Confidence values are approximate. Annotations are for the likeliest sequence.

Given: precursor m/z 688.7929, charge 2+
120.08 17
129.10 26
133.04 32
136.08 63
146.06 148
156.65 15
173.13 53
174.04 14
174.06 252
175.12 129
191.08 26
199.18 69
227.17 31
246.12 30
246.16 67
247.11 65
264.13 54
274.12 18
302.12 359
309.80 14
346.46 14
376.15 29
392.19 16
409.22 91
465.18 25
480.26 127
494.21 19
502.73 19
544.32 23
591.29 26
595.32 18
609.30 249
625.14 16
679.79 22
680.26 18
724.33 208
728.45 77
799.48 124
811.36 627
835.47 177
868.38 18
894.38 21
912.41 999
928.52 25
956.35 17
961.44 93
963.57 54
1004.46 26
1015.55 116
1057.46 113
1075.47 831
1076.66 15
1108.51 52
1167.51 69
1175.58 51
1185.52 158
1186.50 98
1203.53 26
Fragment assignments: y8 912.41, y9 1075.47, y7 811.36, b2 302.12, b1 174.06, y5 609.30, y6 724.33, y10-H2O 1185.52, a1 146.06, y1 175.12, y4 480.26, y9-H2O 1057.46, y10-NH3 1186.50, y3 409.22, y2 246.16, immonium Y 136.08, y10 1203.53, y5-H2O 591.29, b3 465.18, prec-H2O^2 679.79, y8-H2O 894.38, a2 274.12, y3-NH3 392.19
Putative peptide: [Acetyl]-MQYTSDEAYAR, probability 99%
Mods: acetylation on the N-terminus
Chemical formula: C58H85N15O22S
Mass error: -0.1 ppm
Intensity explained: 76%
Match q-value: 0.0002

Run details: The study's record names Spodoptera frugiperda and Trichoplusia ni. The sample: strain: High Five; material: cells; extract: tryptic peptides, high pH reversed-phase prefractionated; method: MaxQuant Andromeda peak list, HCD FTMS. Enzymatic digestion was performed using trypsin. Multiply charged fragments may be listed at their singly charged m/z, since the data were charge-deconvoluted.